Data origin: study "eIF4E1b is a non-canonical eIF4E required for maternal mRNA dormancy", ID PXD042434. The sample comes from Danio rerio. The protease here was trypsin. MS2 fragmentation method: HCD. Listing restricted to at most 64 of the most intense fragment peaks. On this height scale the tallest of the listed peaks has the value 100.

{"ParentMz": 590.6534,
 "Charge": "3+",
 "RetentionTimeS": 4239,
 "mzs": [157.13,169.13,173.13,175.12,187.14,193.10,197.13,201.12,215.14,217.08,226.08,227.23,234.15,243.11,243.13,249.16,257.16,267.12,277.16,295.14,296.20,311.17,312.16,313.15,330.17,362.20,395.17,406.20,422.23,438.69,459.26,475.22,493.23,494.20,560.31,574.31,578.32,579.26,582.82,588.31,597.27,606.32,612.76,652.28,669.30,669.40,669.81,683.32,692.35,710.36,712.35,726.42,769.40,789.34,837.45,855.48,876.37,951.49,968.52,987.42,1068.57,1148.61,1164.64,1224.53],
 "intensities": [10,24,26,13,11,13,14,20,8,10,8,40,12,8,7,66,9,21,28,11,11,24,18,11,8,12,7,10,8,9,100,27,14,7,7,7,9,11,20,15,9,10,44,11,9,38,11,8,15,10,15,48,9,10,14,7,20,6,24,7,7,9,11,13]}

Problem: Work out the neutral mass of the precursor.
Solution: 1768.938 Da; that is (m/z − 1.00728) times 3.

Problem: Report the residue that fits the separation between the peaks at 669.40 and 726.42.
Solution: The match is glycine (G): gap 57.02, residue mass 57.02.

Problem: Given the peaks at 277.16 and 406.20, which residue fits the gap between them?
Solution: Gap 129.04: glutamate (E), residue mass 129.04.

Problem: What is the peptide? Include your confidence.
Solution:
  YLESIPVNQGPLPSQK | 99%

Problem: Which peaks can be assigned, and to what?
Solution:
y3	362.20
y4	459.26
y6	669.40
y7	726.42
y9	968.52
y11	1164.64
y11++	582.82
b2	277.16
b3	406.20
b4	493.23
b5	606.32
y2-H2O	257.16
y8-NH3	837.45
y9-NH3	951.49
y11-NH3++	574.31
b4-H2O	475.22
b5-H2O	588.31
a2	249.16
a5	578.32
int PV-CO	169.13
int SI-CO	173.13
int PV	197.13
int SI	201.12
int LE-CO	215.14
int ES	217.08
int NQ	243.11
int LE	243.13
int PSQ-H2O	295.14
int PVN	311.17
int LES-H2O	312.16
int PSQ	313.15
int LES	330.17

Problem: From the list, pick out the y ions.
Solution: y3, y4, y6, y7, y9 and y11.

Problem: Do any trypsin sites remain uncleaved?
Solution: Zero missed sites.

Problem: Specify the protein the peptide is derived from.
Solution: Catenin delta-1 isoform X1 (ctnnd1, A0A8M9Q686), residues 591 to 606.